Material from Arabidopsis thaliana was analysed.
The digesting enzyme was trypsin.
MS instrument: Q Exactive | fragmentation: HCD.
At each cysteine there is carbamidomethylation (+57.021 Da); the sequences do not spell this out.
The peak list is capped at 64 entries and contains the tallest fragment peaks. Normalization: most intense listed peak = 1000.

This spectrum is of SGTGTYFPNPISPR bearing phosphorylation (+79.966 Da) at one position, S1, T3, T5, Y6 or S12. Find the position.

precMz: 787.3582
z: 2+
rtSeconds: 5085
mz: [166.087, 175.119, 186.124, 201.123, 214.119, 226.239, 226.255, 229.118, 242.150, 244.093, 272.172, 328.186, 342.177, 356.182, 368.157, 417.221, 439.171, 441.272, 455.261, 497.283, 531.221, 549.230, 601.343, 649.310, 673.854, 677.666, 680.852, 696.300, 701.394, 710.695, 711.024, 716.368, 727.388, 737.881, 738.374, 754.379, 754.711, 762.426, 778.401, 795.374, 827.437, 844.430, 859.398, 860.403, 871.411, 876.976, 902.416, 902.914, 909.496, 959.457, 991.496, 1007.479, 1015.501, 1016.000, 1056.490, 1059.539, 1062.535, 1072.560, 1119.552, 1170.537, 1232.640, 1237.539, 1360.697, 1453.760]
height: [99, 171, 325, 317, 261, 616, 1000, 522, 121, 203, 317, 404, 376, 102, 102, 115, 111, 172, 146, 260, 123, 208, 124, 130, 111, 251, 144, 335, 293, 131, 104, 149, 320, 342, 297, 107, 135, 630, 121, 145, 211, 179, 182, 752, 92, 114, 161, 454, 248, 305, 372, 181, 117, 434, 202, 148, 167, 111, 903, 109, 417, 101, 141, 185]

The site of modification is S12; the peptide is SGTGTYFPNPIS[Phospho]PR. Modification at S12 explains y5 at 649.310, y7 at 860.403 and y8 at 1007.479; modification at Y6 does not. Modification at S12 explains y5 at 649.310, y7 at 860.403 and y8 at 1007.479; modification at T5 does not. The site that agrees with y5 at 649.310, y7 at 860.403 and y8 at 1007.479 is S12 and not T3.

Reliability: 99%
Ions assigned: 175.12: y1, 272.17: y2, 439.17: y3, 649.31: y5, 860.40: y7, 1007.48: y8, 1170.54: y9, 762.43: y7-H3PO4, 909.50: y8-H3PO4, 1072.56: y9-H3PO4, 549.23: b6-H2O, 696.30: b7-H2O, 738.37: p-H3PO4++